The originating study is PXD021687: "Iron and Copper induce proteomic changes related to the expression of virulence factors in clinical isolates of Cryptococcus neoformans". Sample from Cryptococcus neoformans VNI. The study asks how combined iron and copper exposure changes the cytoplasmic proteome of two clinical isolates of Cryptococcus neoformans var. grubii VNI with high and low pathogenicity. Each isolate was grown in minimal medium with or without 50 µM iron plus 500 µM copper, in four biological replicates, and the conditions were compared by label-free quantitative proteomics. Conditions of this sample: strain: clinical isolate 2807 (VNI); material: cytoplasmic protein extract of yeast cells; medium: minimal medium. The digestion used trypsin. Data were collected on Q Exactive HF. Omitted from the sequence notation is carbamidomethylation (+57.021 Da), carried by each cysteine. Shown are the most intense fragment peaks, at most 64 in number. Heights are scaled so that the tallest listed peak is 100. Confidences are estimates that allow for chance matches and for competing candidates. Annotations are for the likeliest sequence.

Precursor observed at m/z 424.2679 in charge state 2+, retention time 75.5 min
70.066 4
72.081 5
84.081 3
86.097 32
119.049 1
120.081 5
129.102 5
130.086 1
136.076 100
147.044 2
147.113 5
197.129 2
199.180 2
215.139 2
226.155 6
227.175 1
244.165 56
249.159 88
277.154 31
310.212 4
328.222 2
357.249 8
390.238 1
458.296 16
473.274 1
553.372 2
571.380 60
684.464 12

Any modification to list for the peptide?
Negative.

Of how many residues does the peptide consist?
It has 7 residues.

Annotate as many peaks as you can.
147.113 y1 +K | 244.165 y2 +P | 357.249 y3 +L | 458.296 y4 +T | 571.380 y5 +I | 684.464 y6 +L | 277.154 b2 +YL | 390.238 b3 +I | 129.102 y1-18 | 130.086 y1-17 | 226.155 y2-18 | 553.372 y5-18 | 473.274 b4-18 | 249.159 a2 | 197.129 int(IT-18) | 199.180 int(LI-28) | 215.139 int(IT) | 227.175 int(LI) | 310.212 int(LIT-18) | 328.222 int(LIT) | 70.066 imm P | 84.081 imm K-17 | 86.097 imm L/I | 136.076 imm Y

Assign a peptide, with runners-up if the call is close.
#1 YLITLPK (confident)